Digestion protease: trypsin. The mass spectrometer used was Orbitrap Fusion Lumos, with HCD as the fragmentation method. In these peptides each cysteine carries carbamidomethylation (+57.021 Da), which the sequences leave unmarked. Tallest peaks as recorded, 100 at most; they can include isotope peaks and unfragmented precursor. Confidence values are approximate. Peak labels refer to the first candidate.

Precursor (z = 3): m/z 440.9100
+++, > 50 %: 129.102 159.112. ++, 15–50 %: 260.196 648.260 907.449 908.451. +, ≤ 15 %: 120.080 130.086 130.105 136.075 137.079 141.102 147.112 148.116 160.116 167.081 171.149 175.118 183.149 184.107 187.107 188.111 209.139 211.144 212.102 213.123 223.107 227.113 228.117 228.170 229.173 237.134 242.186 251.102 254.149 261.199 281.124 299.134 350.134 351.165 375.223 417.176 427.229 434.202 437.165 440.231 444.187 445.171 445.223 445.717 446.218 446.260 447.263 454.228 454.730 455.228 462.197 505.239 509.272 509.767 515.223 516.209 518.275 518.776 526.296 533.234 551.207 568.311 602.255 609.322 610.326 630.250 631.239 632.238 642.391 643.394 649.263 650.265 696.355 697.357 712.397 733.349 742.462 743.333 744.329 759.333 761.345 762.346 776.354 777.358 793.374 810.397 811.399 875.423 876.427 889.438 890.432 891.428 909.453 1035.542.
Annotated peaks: 129.102 -> y1-H2O, 130.086 -> y1-NH3, 130.105 -> y1-H2O M+1, 136.075 -> immonium Y, 137.079 -> immonium Y M+1, 147.112 -> y1, 148.116 -> y1 M+1, 159.112 -> a2, 160.116 -> a2 M+1, 184.107 -> internal PN-CO, 187.107 -> b2, 188.111 -> b2 M+1, 212.102 -> internal PN, 223.107 -> internal SY-CO, 228.170 -> internal VK, 229.173 -> internal VK M+1, 242.186 -> y2-H2O, 251.102 -> internal SY, 260.196 -> y2, 261.199 -> y2 M+1, 281.124 -> internal PNS-H2O, 299.134 -> internal PNS, 350.134 -> internal YAD, 375.223 -> y3, 427.229 -> internal KPNS, 437.165 -> internal SYAD, 445.223 -> y8-H2O 2+, 445.717 -> y8-NH3 2+, 446.218 -> y8-NH3 2+ M+1, 446.260 -> y4, 447.263 -> y4 M+1, 454.228 -> y8 2+, 454.730 -> y8 2+ M+1, 455.228 -> y8 2+ M+2, 462.197 -> internal PNSY, 509.272 -> y9-H2O 2+, 509.767 -> y9-NH3 2+, 518.275 -> y9 2+, 518.776 -> y9 2+ M+1, 533.234 -> internal PNSYA, 609.322 -> y5, 610.326 -> y5 M+1, 648.260 -> internal PNSYAD, 649.263 -> internal PNSYAD M+1, 650.265 -> internal PNSYAD M+2, 696.355 -> y6, 697.357 -> y6 M+1, 712.397 -> b7, 793.374 -> y7-NH3, 810.397 -> y7, 811.399 -> y7 M+1, 889.438 -> y8-H2O, 907.449 -> y8, 908.451 -> y8 M+1, 909.453 -> y8 M+2, 1035.542 -> y9
Suggested sequence: SVVKPNSYADIK
ID confidence: 99%
Next best: nothing close
Mods: none; Chemical formula: C59H97N15O19; Monoisotopic mass: 1319.7085 Da; Precursor mass error: -0.3 ppm; Bonds covered: 10 of 11; Measured neutral mass: 1319.708 Da